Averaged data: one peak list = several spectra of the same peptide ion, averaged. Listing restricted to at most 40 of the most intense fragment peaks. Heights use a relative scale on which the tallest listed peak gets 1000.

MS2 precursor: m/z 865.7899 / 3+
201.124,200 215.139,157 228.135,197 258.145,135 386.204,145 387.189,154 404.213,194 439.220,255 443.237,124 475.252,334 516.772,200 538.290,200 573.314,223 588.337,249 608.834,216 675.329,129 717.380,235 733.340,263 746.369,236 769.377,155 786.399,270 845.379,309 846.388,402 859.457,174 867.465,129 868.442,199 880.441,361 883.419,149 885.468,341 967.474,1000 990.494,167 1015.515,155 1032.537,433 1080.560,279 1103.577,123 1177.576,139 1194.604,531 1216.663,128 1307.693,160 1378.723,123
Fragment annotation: y(3) at 404.213, y(4) at 475.252, y(5) at 588.337, y(6) at 717.380, y(7) at 880.441, y(8) at 967.474, y(9) at 1080.560, b(2) at 201.124, b(7) at 786.399, b(8) at 885.468, b(9) at 1032.537, b(11) at 1216.663, y(2)-H2O at 258.145, y(3)-H2O at 386.204, y(3)-NH3 at 387.189, y(10)-H2O at 1177.576, b(7)-NH3 at 769.377, b(8)-H2O at 867.465, b(8)-NH3 at 868.442, b(9)-NH3 at 1015.515
Putative peptide: VTNTEQLVFIAALN[Deamidated]ISYELAQEK
Estimated confidence: highly likely
PTMs: deamidation on N14; Chemical formula: C117H187N27O39; Monoisotopic mass: 2594.3479 Da; Intensity explained: 55%; Stretches of unproven order: V1-T2, N3-L7, I10-A11, A12-N14, Q21-K23

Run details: The biological source of the sample is Escherichia coli. Acquired with HCD fragmentation.